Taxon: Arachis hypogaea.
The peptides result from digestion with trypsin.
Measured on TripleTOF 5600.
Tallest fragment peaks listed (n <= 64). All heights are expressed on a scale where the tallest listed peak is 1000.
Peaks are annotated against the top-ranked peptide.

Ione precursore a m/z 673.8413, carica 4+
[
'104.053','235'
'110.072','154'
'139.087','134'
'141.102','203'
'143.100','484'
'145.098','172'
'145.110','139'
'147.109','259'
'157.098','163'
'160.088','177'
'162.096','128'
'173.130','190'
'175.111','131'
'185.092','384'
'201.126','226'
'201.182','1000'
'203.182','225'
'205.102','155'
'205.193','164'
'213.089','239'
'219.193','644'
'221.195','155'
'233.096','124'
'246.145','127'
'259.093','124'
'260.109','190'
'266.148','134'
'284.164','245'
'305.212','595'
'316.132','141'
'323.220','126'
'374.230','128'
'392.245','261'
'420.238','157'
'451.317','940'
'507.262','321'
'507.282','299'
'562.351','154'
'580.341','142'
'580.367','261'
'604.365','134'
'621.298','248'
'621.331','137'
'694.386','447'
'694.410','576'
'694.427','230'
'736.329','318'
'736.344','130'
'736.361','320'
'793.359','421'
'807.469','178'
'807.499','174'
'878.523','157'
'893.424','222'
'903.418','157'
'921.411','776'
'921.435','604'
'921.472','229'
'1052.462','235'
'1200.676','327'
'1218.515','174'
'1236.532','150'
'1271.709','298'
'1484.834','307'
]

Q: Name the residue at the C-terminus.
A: That is lysine (K).

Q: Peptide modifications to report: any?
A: Yes, list an iTRAQ 8-plex tag on the N-terminus and an iTRAQ 8-plex tag on K19.

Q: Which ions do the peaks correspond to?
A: y_1+ at 451.317, y_2+ at 580.367, y_3+ at 694.410, y_4+ at 807.499, y_5+ at 878.523, b_1+ at 392.245, b_2+ at 507.262, b_4+ at 736.344, b_5+ at 793.359, b_6+ at 921.411, b_7+ at 1052.462, y_2-H2O+ at 562.351, b_6-H2O+ at 903.418, b_9-H2O+ at 1236.532, a_6+ at 893.424, imm M at 104.053, intact tag at 305.212

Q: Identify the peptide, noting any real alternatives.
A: (itraq8)-SDNDGQMTTVTTMQAINEK(itraq8) (near certain)